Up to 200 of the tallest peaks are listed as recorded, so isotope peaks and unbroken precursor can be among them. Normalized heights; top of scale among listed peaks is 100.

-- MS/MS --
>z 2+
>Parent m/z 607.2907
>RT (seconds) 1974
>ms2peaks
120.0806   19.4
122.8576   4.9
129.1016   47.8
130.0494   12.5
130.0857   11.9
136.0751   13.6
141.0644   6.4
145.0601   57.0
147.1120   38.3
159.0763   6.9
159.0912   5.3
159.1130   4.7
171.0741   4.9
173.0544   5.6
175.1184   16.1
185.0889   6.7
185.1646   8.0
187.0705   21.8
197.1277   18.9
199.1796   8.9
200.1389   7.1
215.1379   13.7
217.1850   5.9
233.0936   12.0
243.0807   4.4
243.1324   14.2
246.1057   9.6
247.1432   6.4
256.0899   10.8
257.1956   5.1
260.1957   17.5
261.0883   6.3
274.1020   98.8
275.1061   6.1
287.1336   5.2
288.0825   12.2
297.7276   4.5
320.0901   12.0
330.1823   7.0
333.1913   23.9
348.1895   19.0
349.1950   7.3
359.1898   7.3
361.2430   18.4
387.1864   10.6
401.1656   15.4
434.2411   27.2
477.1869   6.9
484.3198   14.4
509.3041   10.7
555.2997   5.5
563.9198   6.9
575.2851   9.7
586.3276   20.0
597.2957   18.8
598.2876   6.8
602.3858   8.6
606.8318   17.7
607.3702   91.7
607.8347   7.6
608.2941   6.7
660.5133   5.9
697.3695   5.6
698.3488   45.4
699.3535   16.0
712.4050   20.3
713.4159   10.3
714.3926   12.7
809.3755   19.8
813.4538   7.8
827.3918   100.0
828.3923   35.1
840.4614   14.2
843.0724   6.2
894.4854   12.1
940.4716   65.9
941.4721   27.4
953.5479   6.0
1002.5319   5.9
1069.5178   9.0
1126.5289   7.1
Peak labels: 147.1120 = y(1), 333.1913 = y(2), 434.2411 = y(3), 597.2957 = y(4), 698.3488 = y(5), 827.3918 = y(6), 940.4716 = y(7), 1069.5178 = y(8), 1126.5289 = y(9), 145.0601 = b(2), 274.1020 = b(3), 387.1864 = b(4), 129.1016 = y(1)-H2O, 130.0857 = y(1)-NH3, 809.3755 = y(6)-H2O, 256.0899 = b(3)-H2O, 246.1057 = a(3), 359.1898 = a(4), 598.2876 = precursor-H2O^2, 159.0763 = int. GE-CO, 187.0705 = int. GE, 215.1379 = int. EI-CO, 243.1324 = int. EI, 136.0751 = imm. Y, 159.0912 = imm. W, 275.1061 = b(3) iso1, 699.3535 = y(5) iso1, 828.3923 = y(6) iso1, 941.4721 = y(7) iso1
Interpretation: SGEIETYTWK - very high
Mods: none | Explained intensity: 57% | Bonds covered: 9 of 9 | Taxon: Caenorhabditis elegans | Measured neutral mass: 1212.567 Da

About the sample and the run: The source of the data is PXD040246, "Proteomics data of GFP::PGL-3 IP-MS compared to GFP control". Sample origin: Caenorhabditis elegans. Sample details: material: embryos; treatment: heat stress (26 °C); extract: GFP-Trap immunoprecipitation. Proteins were subjected to digestion with trypsin. Mass spectrometer Orbitrap Exploris 480, fragmentation HCD.